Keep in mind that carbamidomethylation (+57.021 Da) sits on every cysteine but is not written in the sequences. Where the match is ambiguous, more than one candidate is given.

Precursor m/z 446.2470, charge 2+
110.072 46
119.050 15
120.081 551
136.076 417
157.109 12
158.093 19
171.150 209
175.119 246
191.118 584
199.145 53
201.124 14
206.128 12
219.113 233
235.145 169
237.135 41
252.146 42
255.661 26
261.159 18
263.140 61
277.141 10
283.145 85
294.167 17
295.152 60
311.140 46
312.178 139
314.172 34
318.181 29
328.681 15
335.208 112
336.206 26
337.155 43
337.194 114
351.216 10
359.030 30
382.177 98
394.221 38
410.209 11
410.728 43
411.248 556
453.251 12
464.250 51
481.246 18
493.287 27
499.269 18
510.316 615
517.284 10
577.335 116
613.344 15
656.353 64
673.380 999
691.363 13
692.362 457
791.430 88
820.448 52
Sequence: AFYVVHR, confident, 99%
Modified residues: none
Elemental formula: C43H62N12O9
Matched intensity: 84%
From protein: Serine/threonine-protein phosphatase with EF-hands 1 (PPEF1, O14829)
Position in protein: 634-640
Residues the ladder does not order: none
Peak assignments: y1 +R at 175.119, y2 +H at 312.178, y3 +V at 411.248, y4 +V at 510.316, y4^2+ at 255.661, y5 +Y at 673.380, y5^2+ at 337.194, y6 +F at 820.448, y6^2+ at 410.728, b2 +AF at 219.113, b3 +Y at 382.177, b4 +V at 481.246, y1-H2O at 157.109, y1-NH3 at 158.093, y2-H2O at 294.167, y2-NH3 at 295.152, y3-NH3 at 394.221, y4-NH3 at 493.287, y5-NH3 at 656.353, y5-NH3^2+ at 328.681, a2 at 191.118, a4 at 453.251, int(VV-CO) at 171.150, int(VV) at 199.145, int(YV-CO) at 235.145, int(VH) at 237.135, int(YV) at 263.140, int(FY-CO) at 283.145, int(FY) at 311.140, int(VVH) at 336.206, int(FYV) at 410.209, int(YVVH) at 499.269, Imm-H at 110.072, Imm-F at 120.081, Imm-Y at 136.076

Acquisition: Species of origin: Homo sapiens. Protein cleavage by trypsin. MS/MS fragmentation: HCD.